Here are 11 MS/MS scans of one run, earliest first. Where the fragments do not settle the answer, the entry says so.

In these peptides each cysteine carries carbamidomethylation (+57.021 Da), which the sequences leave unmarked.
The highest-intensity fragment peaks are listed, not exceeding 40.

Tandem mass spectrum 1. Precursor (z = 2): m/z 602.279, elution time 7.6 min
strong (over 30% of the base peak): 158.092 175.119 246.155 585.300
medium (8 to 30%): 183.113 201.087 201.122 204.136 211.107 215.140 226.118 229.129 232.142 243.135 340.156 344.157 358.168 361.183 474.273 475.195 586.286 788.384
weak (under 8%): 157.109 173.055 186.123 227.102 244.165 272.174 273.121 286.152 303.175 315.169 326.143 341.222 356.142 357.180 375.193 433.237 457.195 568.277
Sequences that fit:
- DGDKPEETQGK (prob. 90%)
Neutral mass: 1202.543 Da
Order not shown by the fragments: D1-G2, D3-K4, P5-E7, T8-Q9, G10-K11
Fragment assignments: 204.136 = y2; 433.237 = y4; 788.384 = y7; 173.055 = b2; 186.123 = y2-H2O; 315.169 = y3-NH3

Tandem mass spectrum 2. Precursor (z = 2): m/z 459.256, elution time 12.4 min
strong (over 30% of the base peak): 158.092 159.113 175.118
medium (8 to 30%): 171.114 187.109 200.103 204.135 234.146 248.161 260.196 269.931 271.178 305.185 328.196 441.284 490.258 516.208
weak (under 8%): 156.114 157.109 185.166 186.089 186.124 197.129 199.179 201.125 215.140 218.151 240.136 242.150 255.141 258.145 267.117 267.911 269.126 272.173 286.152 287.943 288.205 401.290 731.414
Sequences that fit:
- SVAGIGQTGK (prob. 99%)
Neutral mass: 916.497 Da
Order not shown by the fragments: S1-V2, G4-I5, G6-Q7, G9-K10
Fragment assignments: 204.135 = y2; 305.185 = y3; 490.258 = y5; 731.414 = y8; 187.109 = b2; 258.145 = b3; 186.124 = y2-H2O; 240.136 = b3-H2O; 159.113 = a2; 242.150 = internal AGI

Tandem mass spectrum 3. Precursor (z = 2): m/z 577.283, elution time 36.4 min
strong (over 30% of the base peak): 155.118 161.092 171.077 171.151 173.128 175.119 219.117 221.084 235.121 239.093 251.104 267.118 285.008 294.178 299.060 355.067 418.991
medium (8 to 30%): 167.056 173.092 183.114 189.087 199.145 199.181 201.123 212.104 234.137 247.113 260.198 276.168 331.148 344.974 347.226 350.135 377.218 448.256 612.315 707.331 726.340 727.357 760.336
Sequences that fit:
- M(ox)VTVCAESLK (prob. 90%)
Neutral mass: 1152.551 Da
Order not shown by the fragments: M1-V2, T3-V4, C5-E7, L9-K10
Fragment assignments: 260.198 = y2; 347.226 = y3; 707.331 = y6; 247.113 = b2; 183.114 = b2-CH4SO; 219.117 = a2

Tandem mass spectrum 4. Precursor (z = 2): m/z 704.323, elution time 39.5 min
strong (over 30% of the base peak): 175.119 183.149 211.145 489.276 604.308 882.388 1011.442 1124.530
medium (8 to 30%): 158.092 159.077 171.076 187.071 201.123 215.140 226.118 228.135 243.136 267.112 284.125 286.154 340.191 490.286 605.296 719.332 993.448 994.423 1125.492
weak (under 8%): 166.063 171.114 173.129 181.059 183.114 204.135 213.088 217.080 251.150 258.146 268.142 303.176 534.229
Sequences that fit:
- DAPLEYDDSVQR (prob. 99%)
Neutral mass: 1406.631 Da
Order not shown by the fragments: D1-A2, S9-V10
Fragment assignments: 175.119 = y1; 303.176 = y2; 489.276 = y4; 604.308 = y5; 719.332 = y6; 882.388 = y7; 1011.442 = y8; 1124.530 = y9; 187.071 = b2; 284.125 = b3; 158.092 = y1-NH3; 286.154 = y2-NH3; 994.423 = y8-NH3; 159.077 = a2; 183.149 = internal PL-CO; 211.145 = internal PL; 215.140 = internal LE-CO; 228.135 = internal VQ; 243.136 = internal LE

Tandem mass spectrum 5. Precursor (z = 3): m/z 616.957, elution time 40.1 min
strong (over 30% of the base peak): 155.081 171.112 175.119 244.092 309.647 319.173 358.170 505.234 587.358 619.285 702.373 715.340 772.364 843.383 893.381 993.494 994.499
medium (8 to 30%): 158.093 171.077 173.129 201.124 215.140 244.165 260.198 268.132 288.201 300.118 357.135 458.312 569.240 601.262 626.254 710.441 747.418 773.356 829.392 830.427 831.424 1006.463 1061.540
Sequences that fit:
- IAAILDDPM(ox)ECSRGER (prob. 30%)
Neutral mass: 1847.849 Da
Fragment assignments: 175.119 = y1; 893.381 = y7; 569.240 = y9(2+); 773.356 = b14(2+); 158.093 = y1-NH3

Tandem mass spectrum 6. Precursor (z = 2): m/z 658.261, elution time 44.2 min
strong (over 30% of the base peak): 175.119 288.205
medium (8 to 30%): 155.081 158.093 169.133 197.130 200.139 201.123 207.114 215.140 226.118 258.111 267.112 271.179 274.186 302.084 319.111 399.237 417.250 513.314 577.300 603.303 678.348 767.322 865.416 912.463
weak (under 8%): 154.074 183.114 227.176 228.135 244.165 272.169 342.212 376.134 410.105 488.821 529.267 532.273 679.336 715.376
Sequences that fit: not identified
Neutral mass: 1314.507 Da

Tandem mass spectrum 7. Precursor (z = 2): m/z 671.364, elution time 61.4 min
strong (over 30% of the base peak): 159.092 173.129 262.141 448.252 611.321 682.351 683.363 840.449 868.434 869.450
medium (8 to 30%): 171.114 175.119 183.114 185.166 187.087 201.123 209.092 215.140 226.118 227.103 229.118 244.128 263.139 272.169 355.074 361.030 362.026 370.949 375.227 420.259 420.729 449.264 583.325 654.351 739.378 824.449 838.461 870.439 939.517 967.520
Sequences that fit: unassigned
Neutral mass: 1340.713 Da

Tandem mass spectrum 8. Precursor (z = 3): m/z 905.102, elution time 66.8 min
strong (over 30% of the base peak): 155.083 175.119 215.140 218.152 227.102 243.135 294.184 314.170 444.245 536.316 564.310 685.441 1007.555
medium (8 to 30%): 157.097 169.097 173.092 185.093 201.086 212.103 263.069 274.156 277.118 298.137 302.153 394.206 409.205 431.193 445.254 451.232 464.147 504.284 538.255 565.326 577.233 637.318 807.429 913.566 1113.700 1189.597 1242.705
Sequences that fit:
- M(ox)DSNIQGIENPGFEASPPAQGIPEAK (prob. 60%)
Neutral mass: 2712.284 Da
Fragment assignments: 218.152 = y2; 444.245 = y4; 1007.555 = y10; 504.284 = y10(2+); 263.069 = b2; 464.147 = b4; 577.233 = b5; 302.153 = internal PGF; 431.193 = internal PGFE; 451.232 = internal PPAQG
Apparently also in the isolation window: LEAELGNM(ox)QGLVEDFK (2+, m/z 904.94): 243.135 = b2; 294.184 = y2; 314.170 = b3; 538.255 = y4; 637.318 = y5; 807.429 = y7

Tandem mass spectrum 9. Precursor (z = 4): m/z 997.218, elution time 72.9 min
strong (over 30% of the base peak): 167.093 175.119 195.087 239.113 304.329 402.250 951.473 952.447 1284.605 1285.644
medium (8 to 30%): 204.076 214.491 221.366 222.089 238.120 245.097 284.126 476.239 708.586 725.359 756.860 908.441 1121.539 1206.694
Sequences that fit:
- THSDSKPYGPM(ox)SVGLDFSLPGM(ox)EHVYGIPEHADNLR (prob. 60%)
Neutral mass: 3984.843 Da
Fragment assignments: 175.119 = y1; 402.250 = y3; 725.359 = y6; 951.473 = y8; 476.239 = y8(2+); 239.113 = b2

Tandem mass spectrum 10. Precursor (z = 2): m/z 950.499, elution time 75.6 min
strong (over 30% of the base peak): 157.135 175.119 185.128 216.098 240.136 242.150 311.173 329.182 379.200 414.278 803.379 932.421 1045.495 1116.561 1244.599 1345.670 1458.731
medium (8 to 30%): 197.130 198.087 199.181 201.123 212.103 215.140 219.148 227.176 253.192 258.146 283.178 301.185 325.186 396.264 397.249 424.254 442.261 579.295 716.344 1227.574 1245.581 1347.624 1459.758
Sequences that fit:
- LAGSLLTQALESHAEGFR (prob. 99%)
Neutral mass: 1898.983 Da
Order not shown by the fragments: L1-A2, L6-T7, Q8-A9, A14-F17
Fragment assignments: 175.119 = y1; 579.295 = y5; 716.344 = y6; 803.379 = y7; 932.421 = y8; 1045.495 = y9; 1244.599 = y11; 1458.731 = y13; 185.128 = b2; 242.150 = b3; 329.182 = b4; 442.261 = b5; 1227.574 = y11-NH3; 311.173 = b4-H2O; 424.254 = b5-H2O; 157.135 = a2; 301.185 = a4; 197.130 = internal LT-H2O; 198.087 = internal AGS-H2O; 199.181 = internal LL-CO; 201.123 = internal SL; 215.140 = internal LT; 216.098 = internal AGS; 227.176 = internal LL; 240.136 = internal GSL-H2O; 258.146 = internal GSL

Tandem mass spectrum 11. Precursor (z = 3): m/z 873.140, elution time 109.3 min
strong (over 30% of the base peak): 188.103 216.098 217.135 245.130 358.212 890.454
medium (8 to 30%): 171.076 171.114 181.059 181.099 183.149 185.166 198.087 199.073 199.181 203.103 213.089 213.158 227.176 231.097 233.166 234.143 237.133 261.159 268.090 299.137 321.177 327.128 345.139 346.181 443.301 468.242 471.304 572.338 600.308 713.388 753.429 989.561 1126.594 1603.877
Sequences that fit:
- NTETPFLLVLSYLHVHTALFSSK (prob. 90%)
Neutral mass: 2616.398 Da
Order not shown by the fragments: N1-T2, T4-L13, H14-L19, S22-K23
Fragment assignments: 234.143 = y2; 321.177 = y3; 468.242 = y4; 1126.594 = y10; 216.098 = b2; 345.139 = b3; 198.087 = b2-H2O; 199.073 = b2-NH3; 327.128 = b3-H2O; 188.103 = a2; 358.212 = internal PFL

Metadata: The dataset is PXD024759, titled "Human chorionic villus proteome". The sample under study is from Homo sapiens. Experimental condition: material: chorionic villus. Proteins were cut into peptides with trypsin. The instrument was Q Exactive.